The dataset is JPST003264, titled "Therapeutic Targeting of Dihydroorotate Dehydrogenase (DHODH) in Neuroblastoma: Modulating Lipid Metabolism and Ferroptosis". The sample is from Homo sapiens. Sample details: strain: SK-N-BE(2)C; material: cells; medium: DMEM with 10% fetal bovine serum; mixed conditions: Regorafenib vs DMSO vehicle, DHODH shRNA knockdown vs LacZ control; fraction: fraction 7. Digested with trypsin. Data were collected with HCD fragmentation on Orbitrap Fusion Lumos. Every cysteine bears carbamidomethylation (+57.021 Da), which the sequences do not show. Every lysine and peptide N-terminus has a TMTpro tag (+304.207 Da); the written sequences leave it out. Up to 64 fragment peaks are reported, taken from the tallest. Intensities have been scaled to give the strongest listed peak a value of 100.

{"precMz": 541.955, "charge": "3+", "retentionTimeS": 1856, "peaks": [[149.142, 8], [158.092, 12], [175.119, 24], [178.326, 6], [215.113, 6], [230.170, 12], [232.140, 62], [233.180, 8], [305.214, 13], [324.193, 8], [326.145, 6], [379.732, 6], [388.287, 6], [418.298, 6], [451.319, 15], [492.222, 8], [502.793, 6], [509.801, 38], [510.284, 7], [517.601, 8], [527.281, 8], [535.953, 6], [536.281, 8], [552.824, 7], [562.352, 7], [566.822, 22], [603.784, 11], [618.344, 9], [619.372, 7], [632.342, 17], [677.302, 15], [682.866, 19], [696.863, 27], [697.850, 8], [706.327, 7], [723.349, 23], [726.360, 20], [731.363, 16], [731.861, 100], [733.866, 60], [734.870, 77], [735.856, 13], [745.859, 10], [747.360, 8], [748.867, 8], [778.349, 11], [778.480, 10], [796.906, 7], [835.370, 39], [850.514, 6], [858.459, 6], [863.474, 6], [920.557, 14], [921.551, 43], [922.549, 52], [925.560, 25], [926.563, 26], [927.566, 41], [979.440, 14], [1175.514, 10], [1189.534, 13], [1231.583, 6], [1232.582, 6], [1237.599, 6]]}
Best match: LGSGR(me)GTGQMEGR (prob. 0.90)
Elemental formula: C59[13C]7H115N21[15N]2O22S
Calculated monoisotopic mass: 1622.8483 Da
From protein: Ras GTPase-activating protein-binding protein 2 (G3BP2, Q9UN86)
Location: 464-476
Organism: Homo sapiens
Stretches of unproven order: G2-S3
Marked peaks: y1 at 175.119, y2 at 232.140, y4 at 492.222, y6 at 677.302, y7 at 778.349, y8 at 835.370, y12^2 at 603.784, b1 at 418.298, b3 at 562.352, b4 at 619.372, b8^2 at 502.793, b9^2 at 566.822, b10^2 at 632.342, b11^2 at 696.863, y1-NH3 at 158.092, y2-NH3 at 215.113, y12-NH3 at 1189.534, precursor-H2O^3 at 535.953, precursor-NH3^3 at 536.281, intact tag at 305.214